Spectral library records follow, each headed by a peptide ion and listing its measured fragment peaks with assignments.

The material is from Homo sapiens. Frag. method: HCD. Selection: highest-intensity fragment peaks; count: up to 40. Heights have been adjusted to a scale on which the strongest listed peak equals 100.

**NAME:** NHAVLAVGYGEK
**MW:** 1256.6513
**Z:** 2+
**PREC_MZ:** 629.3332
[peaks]
m=147.113 i=20 "y1"
m=175.119 i=8
m=200.139 i=8
m=224.113 i=14 "a2"
m=235.083 i=48 "b2-17"
m=252.109 i=100 "b2"
m=305.134 i=8 "b3-18"
m=306.119 i=12 "b3-17"
m=323.146 i=55 "b3"
m=333.176 i=15 "y3"
m=405.188 i=16 "b4-17"
m=422.213 i=19 "b4"
m=485.247 i=7
m=496.240 i=13 "y4"
m=553.261 i=41 "y5"
m=560.975 i=27
m=564.279 i=8
m=572.307 i=21 "y11^2+"
m=573.265 i=14
m=573.597 i=26
m=573.932 i=13
m=594.253 i=7
m=603.304 i=17
m=603.798 i=19
m=606.337 i=7 "b6"
m=612.315 i=24
m=620.813 i=31 "precursor-17^2+"
m=642.324 i=13
m=652.330 i=25 "y6"
m=723.370 i=35 "y7"
m=789.367 i=14
m=789.856 i=7
m=790.363 i=15
m=800.450 i=6
m=836.452 i=51 "y8"
m=838.442 i=6
m=935.517 i=58 "y9"
m=1006.561 i=83 "y10"
m=1028.554 i=24
m=1127.631 i=7
//
Est. probability: 99%

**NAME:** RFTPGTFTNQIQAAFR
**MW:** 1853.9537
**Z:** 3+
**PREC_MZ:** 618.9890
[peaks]
m=120.081 i=36 "imm(F)"
m=175.119 i=17 "y1"
m=243.109 i=6 "int(NQ)"
m=322.187 i=13 "y2"
m=393.223 i=15 "y3"
m=395.200 i=6
m=405.223 i=36 "b3"
m=416.223 i=12
m=445.726 i=7 "b8-18^2+"
m=454.736 i=8 "b8^2+"
m=464.260 i=38 "y4"
m=511.759 i=6 "b9^2+"
m=529.308 i=16
m=559.297 i=10 "b5"
m=574.311 i=8
m=575.296 i=14 "y5-17"
m=575.784 i=14 "b10^2+"
m=576.288 i=14 "b10^2+ isotope"
m=592.319 i=100 "y5"
m=602.305 i=8
m=616.318 i=6
m=632.346 i=7 "a6"
m=642.326 i=9
m=642.394 i=14
m=660.345 i=42 "b6"
m=705.402 i=51 "y6"
m=741.457 i=12
m=779.416 i=14 "a7"
m=807.412 i=37 "b7"
m=816.434 i=7 "y7-17"
m=833.459 i=19 "y7"
m=890.450 i=8 "b8-18"
m=899.525 i=8
m=900.536 i=9
m=908.462 i=17 "b8"
m=930.482 i=7 "y8-17"
m=947.505 i=19 "y8"
m=1022.501 i=10 "b9"
m=1048.542 i=9 "y9"
m=1150.566 i=18 "b10"
//
Est. probability: 99%